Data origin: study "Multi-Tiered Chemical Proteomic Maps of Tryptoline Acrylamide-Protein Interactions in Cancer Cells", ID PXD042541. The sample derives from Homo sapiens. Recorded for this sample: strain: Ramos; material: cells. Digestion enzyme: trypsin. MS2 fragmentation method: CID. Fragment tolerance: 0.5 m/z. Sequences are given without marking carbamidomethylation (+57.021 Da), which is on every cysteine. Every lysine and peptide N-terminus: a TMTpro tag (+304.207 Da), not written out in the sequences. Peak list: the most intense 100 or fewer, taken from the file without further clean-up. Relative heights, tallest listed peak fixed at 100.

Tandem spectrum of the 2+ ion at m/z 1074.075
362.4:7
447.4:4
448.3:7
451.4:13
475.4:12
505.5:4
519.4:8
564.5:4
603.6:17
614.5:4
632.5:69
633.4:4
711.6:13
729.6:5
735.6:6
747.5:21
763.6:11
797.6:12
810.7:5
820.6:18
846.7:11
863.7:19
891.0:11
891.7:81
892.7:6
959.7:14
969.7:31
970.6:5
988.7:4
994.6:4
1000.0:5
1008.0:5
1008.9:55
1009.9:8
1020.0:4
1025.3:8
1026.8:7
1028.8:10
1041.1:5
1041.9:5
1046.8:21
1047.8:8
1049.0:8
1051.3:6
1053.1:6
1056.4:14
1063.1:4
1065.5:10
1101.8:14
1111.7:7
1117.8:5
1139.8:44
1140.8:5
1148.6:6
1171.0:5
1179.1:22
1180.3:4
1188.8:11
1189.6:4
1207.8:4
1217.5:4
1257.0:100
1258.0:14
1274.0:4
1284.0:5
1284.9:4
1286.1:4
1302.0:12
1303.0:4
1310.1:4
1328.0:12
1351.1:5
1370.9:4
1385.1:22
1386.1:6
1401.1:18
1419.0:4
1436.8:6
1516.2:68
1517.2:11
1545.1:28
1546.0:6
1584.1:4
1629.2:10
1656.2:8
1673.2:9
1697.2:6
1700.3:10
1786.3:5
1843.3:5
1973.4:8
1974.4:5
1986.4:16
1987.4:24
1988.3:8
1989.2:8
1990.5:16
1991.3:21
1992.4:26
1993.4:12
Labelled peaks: 448.3 is y_4, 519.4 is y_5 +A, 632.5 is y_6 +L, 747.5 is y_7 +D, 846.7 is y_8 +V, 959.7 is y_9 +L, 1046.8 is y_10 +S, 1257.0 is y_12 +PL, 1328.0 is y_13 +A, 1385.1 is y_14 +G, 1545.1 is y_15 +C, 1673.2 is y_16 +Q, 1786.3 is y_17 +L, 362.4 is b_1 +G, 475.4 is b_2 +L, 603.6 is b_3 +Q, 763.6 is b_4 +C, 820.6 is b_5 +G, 891.7 is b_6 +A, 988.7 is b_7 +P, 1101.8 is b_8 +L, 1188.8 is b_9 +S, 1302.0 is b_10 +L, 1401.1 is b_11 +V, 1516.2 is b_12 +D, 1629.2 is b_13 +L, 1700.3 is b_14 +A, 1973.4 is b_17 +GSE, 614.5 is y_6-18, 729.6 is y_7-18, 1028.8 is y_10-18, 1310.1 is y_13-18, 1171.0 is b_9-18, 1284.0 is b_10-18, 447.4 is a_2, 735.6 is a_4, 863.7 is a_6, 1274.0 is a_10, 1065.5 is prec-18(2+), 633.4 is y_6 iso1, 892.7 is b_6 iso1, 1047.8 is y_10 iso1, 1189.6 is b_9 iso1, 1258.0 is y_12 iso1, 1303.0 is b_10 iso1, 1386.1 is y_14 iso1, 1517.2 is b_12 iso1, 1546.0 is y_15 iso1, 1974.4 is b_17 iso1
Ranked matches:
1. GLQCGAPLSLVDLAGSER (99%)
Modifications: only the fixed ones
Formula: C85[13C]7H156N24[15N]2O30S
Intensity explained: 60%
Bonds covered: 15 of 17
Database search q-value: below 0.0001
Organism: Homo sapiens
Neutral mass: 2146.135 Da